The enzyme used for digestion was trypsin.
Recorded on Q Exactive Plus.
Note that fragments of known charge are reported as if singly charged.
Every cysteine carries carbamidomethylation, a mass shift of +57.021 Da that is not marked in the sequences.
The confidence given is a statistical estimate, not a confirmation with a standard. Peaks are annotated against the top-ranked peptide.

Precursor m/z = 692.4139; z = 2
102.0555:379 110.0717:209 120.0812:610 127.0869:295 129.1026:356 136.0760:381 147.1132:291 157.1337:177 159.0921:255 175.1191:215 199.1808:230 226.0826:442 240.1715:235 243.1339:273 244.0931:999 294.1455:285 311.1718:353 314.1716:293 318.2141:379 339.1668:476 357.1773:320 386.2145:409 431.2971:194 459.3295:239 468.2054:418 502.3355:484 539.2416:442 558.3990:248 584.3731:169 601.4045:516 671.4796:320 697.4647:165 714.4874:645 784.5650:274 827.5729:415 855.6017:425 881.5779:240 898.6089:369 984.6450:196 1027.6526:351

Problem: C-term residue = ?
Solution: Lysine (K).

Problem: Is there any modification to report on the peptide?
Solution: Yes, the peptide carries carbamylation on K11.

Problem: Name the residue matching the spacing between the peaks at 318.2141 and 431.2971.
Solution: Subtraction gives 113.0830, which matches the residue mass of leucine or isoleucine (L/I) (113.0841).

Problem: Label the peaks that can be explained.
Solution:
- y(1), 147.1132
- y(2), 318.2141
- y(3), 431.2971
- y(4), 502.3355
- y(5), 601.4045
- y(6), 714.4874
- y(7), 827.5729
- y(8), 898.6089
- y(9), 1027.6526
- b(2), 244.0931
- b(3), 357.1773
- y(1)-H2O, 129.1026
- y(5)-NH3, 584.3731
- y(6)-NH3, 697.4647
- y(8)-NH3, 881.5779
- b(2)-H2O, 226.0826
- b(3)-H2O, 339.1668
- b(4)-H2O, 468.2054
- b(5)-H2O, 539.2416
- a(1), 102.0555
- internal LE, 243.1339
- internal LEA, 314.1716

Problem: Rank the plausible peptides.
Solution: ENLEALLVALK[Carbamyl]K, fairly confident

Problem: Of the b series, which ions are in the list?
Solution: b2 and b3.

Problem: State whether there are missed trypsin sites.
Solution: Count: 0.

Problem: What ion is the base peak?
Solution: At m/z 244.0931: b(2), corresponding to the first 2 residues (EN), charge 1+.